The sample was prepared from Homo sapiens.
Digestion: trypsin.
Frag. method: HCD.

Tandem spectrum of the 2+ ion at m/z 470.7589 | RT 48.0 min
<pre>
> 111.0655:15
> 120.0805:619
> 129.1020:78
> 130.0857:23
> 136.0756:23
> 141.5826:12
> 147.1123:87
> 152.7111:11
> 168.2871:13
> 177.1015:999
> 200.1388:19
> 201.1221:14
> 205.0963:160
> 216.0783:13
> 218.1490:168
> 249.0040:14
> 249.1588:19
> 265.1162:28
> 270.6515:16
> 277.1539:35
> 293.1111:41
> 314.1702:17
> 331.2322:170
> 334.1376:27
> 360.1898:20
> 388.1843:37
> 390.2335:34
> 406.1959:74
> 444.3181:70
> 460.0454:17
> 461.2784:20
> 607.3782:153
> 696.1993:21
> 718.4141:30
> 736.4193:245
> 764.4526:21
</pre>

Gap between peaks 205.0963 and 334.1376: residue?
Peak-to-peak difference 129.0413; matches glutamate (E), residue mass 129.0426.

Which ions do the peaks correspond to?
177.1015 (a2); 120.0805 (immonium F); 736.4193 (y6); 331.2322 (y3); 218.1490 (y2); 205.0963 (b2); 607.3782 (y5); 147.1123 (y1); 129.1020 (y1-H2O); 406.1959 (int. EYI); 444.3181 (y4); 293.1111 (int. EY); 388.1843 (int. EYI-H2O); 277.1539 (int. YI); 718.4141 (y6-H2O); 265.1162 (int. EY-CO); 334.1376 (b3); 136.0756 (immonium Y); 130.0857 (y1-NH3); 200.1388 (y2-H2O); 249.1588 (int. YI-CO); 201.1221 (y2-NH3)

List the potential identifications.
#1 GFEYILAK: 99%

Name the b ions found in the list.
b2 and b3.

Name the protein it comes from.
PRELI domain-containing protein 1, mitochondrial (PRELID1, Q9Y255), residues 161 to 168.

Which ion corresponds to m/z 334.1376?
You are looking at b3 at m/z 334.1376, which corresponds to the first 3 residues (GFE), charge 1+.

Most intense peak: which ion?
The ion a2 gives the peak at m/z 177.1015; it corresponds to the first 2 residues (GF), charge 1+, minus CO.